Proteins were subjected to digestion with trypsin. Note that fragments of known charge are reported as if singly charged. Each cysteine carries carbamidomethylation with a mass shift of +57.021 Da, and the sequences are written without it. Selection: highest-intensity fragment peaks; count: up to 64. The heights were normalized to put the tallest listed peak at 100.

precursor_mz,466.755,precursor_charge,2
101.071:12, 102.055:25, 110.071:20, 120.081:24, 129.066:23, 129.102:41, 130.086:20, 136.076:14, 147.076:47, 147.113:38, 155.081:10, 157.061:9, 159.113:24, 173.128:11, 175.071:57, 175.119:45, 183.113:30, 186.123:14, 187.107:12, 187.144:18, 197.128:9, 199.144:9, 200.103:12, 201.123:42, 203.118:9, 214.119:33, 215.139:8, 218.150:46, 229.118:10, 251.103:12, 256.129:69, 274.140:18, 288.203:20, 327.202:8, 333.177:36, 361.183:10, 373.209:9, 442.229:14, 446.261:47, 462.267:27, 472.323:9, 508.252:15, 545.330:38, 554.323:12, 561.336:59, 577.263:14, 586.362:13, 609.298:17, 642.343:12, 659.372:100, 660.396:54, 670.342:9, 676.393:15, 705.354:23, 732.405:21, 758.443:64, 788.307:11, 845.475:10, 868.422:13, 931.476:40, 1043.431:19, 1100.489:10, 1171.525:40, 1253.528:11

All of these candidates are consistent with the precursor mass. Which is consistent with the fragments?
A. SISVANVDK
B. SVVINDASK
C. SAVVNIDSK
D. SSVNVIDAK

D - SSVNVIDAK. The number of matched b and y ions is 3 for A, 3 for B, 2 for C and 10 for D.

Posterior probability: 99%
Annotated peaks: 129.102 y1-H2O, 130.086 y1-NH3, 147.076 a2, 147.113 y1, 157.061 b2-H2O, 159.113 internal SV-CO, 175.071 b2, 186.123 internal VN-CO, 187.107 internal SV, 201.123 y2-NH3, 214.119 internal VN, 218.150 y2, 229.118 internal ID, 256.129 b3-H2O, 274.140 b3, 327.202 internal NVI, 333.177 y3, 442.229 internal NVID, 446.261 y4, 545.330 y5, 642.343 y6-NH3, 659.372 y6, 758.443 y7, 845.475 y8